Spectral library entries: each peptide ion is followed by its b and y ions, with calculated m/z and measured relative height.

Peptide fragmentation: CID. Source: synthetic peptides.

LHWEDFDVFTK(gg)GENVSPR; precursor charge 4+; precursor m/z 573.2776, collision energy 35
175.119	20	y1
229.640	10	y4²⁺
251.150	30	b2
272.172	60	y2
286.661	50	y5²⁺
341.153	10	b5²⁺
351.182	20	y6²⁺
359.204	719	y3
379.693	130	y7²⁺
414.687	70	b6²⁺
416.883	240	y10³⁺
437.230	30	b3
449.905	130	y11³⁺
458.272	150	y4
472.201	290	b7²⁺
488.248	40	y12³⁺
500.762	110	y8²⁺
521.735	929	b8²⁺
530.584	40	b12³⁺
537.271	40	y13³⁺
551.286	679	y9²⁺
566.272	10	b4
595.269	180	b9²⁺
611.613	80	b14³⁺
618.627	10	y15³⁺
624.820	999	y10²⁺
644.636	480	b15³⁺
645.793	200	b10²⁺
673.646	50	b16³⁺
674.354	270	y11²⁺
680.653	10	y16³⁺
681.299	70	b5
701.358	10	y6
705.997	20	b17³⁺
726.340	10	y17³⁺
731.868	140	y12²⁺
758.379	60	y7
766.862	270	b11²⁺
795.373	50	b12²⁺
805.402	10	y13²⁺
828.367	60	b6
859.894	110	b13²⁺
862.916	10	y14²⁺
916.916	290	b14²⁺
943.394	240	b7
966.450	20	b15²⁺
1042.463	150	b8

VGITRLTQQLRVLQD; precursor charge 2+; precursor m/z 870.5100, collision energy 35
499.293	30	b9²⁺
527.330	50	b5
555.835	20	b10²⁺
630.357	60	y5
633.886	200	b11²⁺
640.414	40	b6
683.420	70	b12²⁺
685.399	20	y11²⁺
735.923	20	y12²⁺
739.962	90	b13²⁺
741.462	50	b7
743.441	60	y6
792.465	20	y13²⁺
803.991	999	b14²⁺
820.976	50	y14²⁺
997.579	50	b9
999.558	40	y8
1100.606	90	y9
1110.663	50	b10
1213.690	120	y10

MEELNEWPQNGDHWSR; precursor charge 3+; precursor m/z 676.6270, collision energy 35
261.090	100	b2
262.151	50	y2
379.172	20	y6²⁺
390.133	110	b3
436.194	20	y7²⁺
448.230	20	y3
500.223	40	y8²⁺
503.217	80	b4
548.750	649	y9²⁺
585.289	40	y4
617.260	40	b5
641.789	639	y10²⁺
700.316	10	y5
706.311	190	y11²⁺
746.303	90	b6
757.338	20	y6
763.332	559	y12²⁺
819.874	350	y13²⁺
871.381	20	y7
884.395	999	y14²⁺
932.382	60	b7
948.917	280	y15²⁺
1096.492	70	y9

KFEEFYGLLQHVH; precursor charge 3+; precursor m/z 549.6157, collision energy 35
156.077	20	y1
255.145	60	y2
260.635	20	y4²⁺
276.171	10	b2
317.177	150	y5²⁺
373.719	80	y6²⁺
392.204	190	y3
402.230	110	y7²⁺
405.213	20	b3
422.697	10	b6²⁺
451.208	30	b7²⁺
483.761	70	y8²⁺
507.750	40	b8²⁺
520.263	310	y4
534.256	40	b4
557.296	30	y9²⁺
564.292	30	b9²⁺
621.817	40	y10²⁺
633.347	490	y5
681.324	170	b5
686.338	190	y11²⁺
696.851	170	b11²⁺
746.431	430	y6
759.872	999	y12²⁺
803.452	210	y7
844.388	60	b6
901.409	320	b7
966.516	40	y8
1014.493	270	b8
1113.584	10	y9
1127.577	40	b9
1255.636	10	b10

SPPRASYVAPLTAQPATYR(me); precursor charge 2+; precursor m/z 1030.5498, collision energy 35
352.198	30	y2
438.246	130	b4
453.246	30	y3
509.283	60	b5
513.772	20	b10²⁺
524.283	10	y4
566.311	10	y10²⁺
570.314	40	b11²⁺
596.315	30	b6
621.336	230	y5
656.356	50	b13²⁺
720.386	40	b14²⁺
732.896	80	y13²⁺
749.394	60	y6
759.378	120	b7
768.912	50	b15²⁺
820.431	110	y7
854.954	20	b17²⁺
858.447	280	b8
889.981	80	y16²⁺
921.479	140	y8
929.484	829	b9
936.486	40	b18²⁺
938.507	859	y17²⁺
987.034	210	y18²⁺
1026.537	10	b10
1131.616	999	y10
1139.621	190	b11
1202.653	689	y11
1240.668	120	b12
1301.721	300	y12
1311.706	240	b13
1439.764	969	b14
1464.785	180	y13
1536.817	20	b15
1551.817	200	y14
1607.854	120	b16
1622.854	290	y15
1708.902	40	b17
1778.955	80	y16
1871.965	250	b18

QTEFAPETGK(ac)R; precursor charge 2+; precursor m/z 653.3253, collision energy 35
230.114	20	b2
345.224	40	y2
359.156	70	b3
365.198	40	y6²⁺
400.717	20	y7²⁺
402.246	320	y3
474.251	60	y8²⁺
503.294	90	y4
506.225	60	b4
538.772	30	y9²⁺
566.269	20	b10²⁺
577.262	160	b5
589.296	90	y10²⁺
632.336	80	y5
674.314	10	b6
729.389	999	y6
800.426	180	y7
803.357	30	b7
904.405	50	b8
947.495	90	y8
961.426	10	b9
1076.537	30	y9
1131.532	30	b10
1177.585	30	y10

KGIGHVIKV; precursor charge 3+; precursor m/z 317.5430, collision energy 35
118.086	40	y1
229.670	80	y4²⁺
246.181	60	y2
247.148	150	b5²⁺
296.682	150	b6²⁺
298.200	20	y5²⁺
326.711	60	y6²⁺
353.224	50	b7²⁺
356.229	20	b4
359.265	170	y3
383.253	50	y7²⁺
411.763	999	y8²⁺
458.334	200	y4
493.288	60	b5
652.414	10	y6

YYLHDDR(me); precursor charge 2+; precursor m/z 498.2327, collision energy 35
189.135	170	y1
278.627	220	y4²⁺
304.162	440	y2
327.134	579	b2
335.169	689	y5²⁺
416.701	260	y6²⁺
419.188	330	y3
440.218	120	b3
556.247	829	y4
577.277	110	b4
669.331	999	y5
692.304	310	b5
807.331	160	b6
832.395	40	y6

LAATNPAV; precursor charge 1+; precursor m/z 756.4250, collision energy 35
256.166	70	b3
286.176	400	y3
357.213	40	b4
400.219	310	y4
471.256	999	b5
501.267	120	y5
568.309	280	b6
572.304	200	y6
639.346	729	b7
643.341	20	y7

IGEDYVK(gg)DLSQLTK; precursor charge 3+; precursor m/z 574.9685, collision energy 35
171.113	10	b2
248.160	50	y2
300.155	20	b3
345.213	10	y6²⁺
361.245	50	y3
415.182	50	b4
460.230	30	b7²⁺
489.303	70	y4
517.743	100	b8²⁺
523.796	380	y8²⁺
617.801	10	b10²⁺
654.862	120	y10²⁺
677.314	170	b6
681.830	20	b11²⁺
689.419	110	y6
712.375	70	y11²⁺
738.372	40	b12²⁺
776.896	150	y12²⁺
788.896	30	b13²⁺
804.446	220	y7
805.407	999	y13²⁺
919.452	10	b7
1034.479	30	b8
1046.584	20	y8

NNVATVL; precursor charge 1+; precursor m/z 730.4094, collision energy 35
229.093	16	b2
328.162	115	b3
399.199	82	b4
403.255	16	y4
500.246	197	b5
502.324	33	y5
599.315	999	b6

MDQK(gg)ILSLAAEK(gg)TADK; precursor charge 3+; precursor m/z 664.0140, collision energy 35
247.075	60	b2
262.140	160	y2
333.177	140	y3
338.685	40	y5²⁺
365.681	30	b5²⁺
375.133	80	b3
403.206	50	y6²⁺
422.223	20	b6²⁺
434.225	430	y4
438.725	230	y7²⁺
465.739	90	b7²⁺
474.243	240	y8²⁺
522.281	160	b8²⁺
530.785	200	y9²⁺
557.800	150	b9²⁺
574.301	280	y10²⁺
593.318	80	b10²⁺
617.271	130	b4
630.843	200	y11²⁺
676.362	420	y5
687.385	120	y12²⁺
730.355	320	b5
778.909	240	b12²⁺
805.405	669	y6
808.454	290	y13²⁺
829.433	190	b13²⁺
843.439	320	b6
864.951	260	b14²⁺
872.484	130	y14²⁺
876.442	999	y7
922.465	170	b15²⁺
930.471	609	b7
947.479	629	y8
1043.555	140	b8
1060.563	70	y9
1114.593	140	b9
1147.595	100	y10
1185.630	50	b10
1260.679	20	y11
1314.672	30	b11

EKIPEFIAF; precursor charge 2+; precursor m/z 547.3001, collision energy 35
166.086	583	y1
234.644	83	b4²⁺
237.123	541	y2
258.145	83	b2
350.207	125	y3
371.229	375	b3
372.700	83	b6²⁺
429.242	125	b7²⁺
464.761	999	b8²⁺
482.779	83	y8²⁺
497.276	250	y4
597.324	83	b5
626.318	83	y5
723.371	666	y6
744.393	83	b6
836.455	208	y7
857.477	250	b7
928.514	541	b8

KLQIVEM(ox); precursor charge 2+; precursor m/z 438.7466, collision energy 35
166.053	190	y1
242.186	160	b2
295.096	719	y2
356.224	100	b6²⁺
370.245	400	b3
394.164	500	y3
483.329	509	b4
507.248	330	y4
582.397	999	b5
635.307	180	y5
711.440	360	b6